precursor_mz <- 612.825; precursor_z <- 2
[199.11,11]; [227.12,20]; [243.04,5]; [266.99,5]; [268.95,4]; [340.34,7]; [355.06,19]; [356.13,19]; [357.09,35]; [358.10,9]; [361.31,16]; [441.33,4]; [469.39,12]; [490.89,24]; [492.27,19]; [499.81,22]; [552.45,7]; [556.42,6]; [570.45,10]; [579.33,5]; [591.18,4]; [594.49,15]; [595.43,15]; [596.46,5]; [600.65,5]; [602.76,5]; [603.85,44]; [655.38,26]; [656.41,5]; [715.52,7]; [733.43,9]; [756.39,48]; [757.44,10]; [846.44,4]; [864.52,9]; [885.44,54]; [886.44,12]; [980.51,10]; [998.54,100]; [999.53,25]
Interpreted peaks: 998.54 = y7 | 885.44 = y6 | 756.39 = y5 | 603.85 = precursor-H2O²⁺ | 655.38 = y4 | 999.53 = y7 M+1 | 490.89 = y7-H2O²⁺ | 499.81 = y7²⁺ | 227.12 = b2 | 492.27 = y3 | 361.31 = y2 | 886.44 = y6 M+1 | 469.39 = b4 | 199.11 = a2 | 757.44 = y5 M+1 | 980.51 = y7-H2O | 570.45 = b5 | 864.52 = b7 | 733.43 = b6 | 340.34 = b3 | 715.52 = b6-H2O | 552.45 = b5-H2O | 556.42 = y8²⁺ | 656.41 = y4 M+1 | 846.44 = b7-H2O | 441.33 = a4
Plausible peptides:
- LLLETYMWR: firm
PTMs: none; Calculated mass: 1223.6373 Da; Share of listed intensity explained: 78%; Cleavages seen: 7 of 8; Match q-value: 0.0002; Measured neutral mass: 1223.635 Da

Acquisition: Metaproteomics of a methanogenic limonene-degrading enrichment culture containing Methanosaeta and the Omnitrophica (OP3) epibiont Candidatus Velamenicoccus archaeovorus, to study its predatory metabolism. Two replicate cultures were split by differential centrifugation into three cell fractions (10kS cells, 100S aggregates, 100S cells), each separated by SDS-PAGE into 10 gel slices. Experimental condition: run type: fraction series; organism: Methanosaeta and Candidatus Velamenicoccus archaeovorus (enrichment culture); material: cells; medium: methanogenic medium with limonene as carbon source; extract: 10 000 S pellet (10kS cells); fraction: gel slice 01. The proteins had been digested by trypsin. These are CID spectra acquired on LTQ Orbitrap Velos. Expect fragment mass errors of up to 0.5 m/z.